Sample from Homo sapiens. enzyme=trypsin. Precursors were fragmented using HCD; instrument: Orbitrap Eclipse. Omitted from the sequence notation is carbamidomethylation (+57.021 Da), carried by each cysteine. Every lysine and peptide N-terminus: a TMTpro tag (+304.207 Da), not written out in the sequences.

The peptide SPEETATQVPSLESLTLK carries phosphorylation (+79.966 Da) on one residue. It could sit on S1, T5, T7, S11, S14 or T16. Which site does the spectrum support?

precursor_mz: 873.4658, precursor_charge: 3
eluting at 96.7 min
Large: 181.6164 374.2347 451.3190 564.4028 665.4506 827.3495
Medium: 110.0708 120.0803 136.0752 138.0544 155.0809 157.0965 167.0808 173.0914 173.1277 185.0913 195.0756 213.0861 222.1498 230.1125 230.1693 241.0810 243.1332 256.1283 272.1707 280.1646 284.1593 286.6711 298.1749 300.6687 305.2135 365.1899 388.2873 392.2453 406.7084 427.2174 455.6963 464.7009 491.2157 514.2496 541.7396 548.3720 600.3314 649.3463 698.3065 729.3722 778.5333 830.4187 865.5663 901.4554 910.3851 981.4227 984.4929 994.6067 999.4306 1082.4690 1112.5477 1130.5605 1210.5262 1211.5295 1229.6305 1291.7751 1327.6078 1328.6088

ion(s): b3+ at 698.3065 and b4+ at 827.3495 | fits: S1 | does not fit: T5. The observation of b3+ at 698.3065, b4+ at 827.3495 and b6+ at 999.4306 is consistent with S1 and inconsistent with T7. Localization to S1 is in line with b3+ at 698.3065, b4+ at 827.3495 and y9+ at 1291.7751; localization to S11 is not. The answer is S1, corresponding to S(ph)PEETATQVPSLESLTLK.

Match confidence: very high, 99%
Assignments: [(155.0809, "TA-H2O internal"), (157.0965, "PS-CO internal"), (167.0808, "PS-H2O internal"), (173.0914, "TA internal"), (185.0913, "PS internal"), (230.1125, "TQ internal"), (243.1332, "LE internal"), (280.1646, "PSL-H2O internal"), (284.1593, "VPS internal"), (298.1749, "PSL internal"), (305.2135, "tag ion"), (427.2174, "PSLE internal"), (451.3190, "y1+"), (514.2496, "PSLES internal"), (564.4028, "y2+"), (600.3314, "b3-H3PO4+"), (665.4506, "y3+"), (698.3065, "b3+"), (729.3722, "b4-H3PO4+"), (778.5333, "y4+"), (827.3495, "b4+"), (830.4187, "b5-H3PO4+"), (865.5663, "y5+"), (901.4554, "b6-H3PO4+"), (910.3851, "b5-H2O+"), (981.4227, "b6-H2O+"), (994.6067, "y6+"), (999.4306, "b6+"), (1082.4690, "b7-H2O+"), (1130.5605, "b8-H3PO4+"), (1210.5262, "b8-H2O+"), (1211.5295, "b8-H2O+ isotope"), (1229.6305, "b9-H3PO4+"), (1291.7751, "y9+"), (1327.6078, "b9+"), (1328.6088, "b9+ isotope")]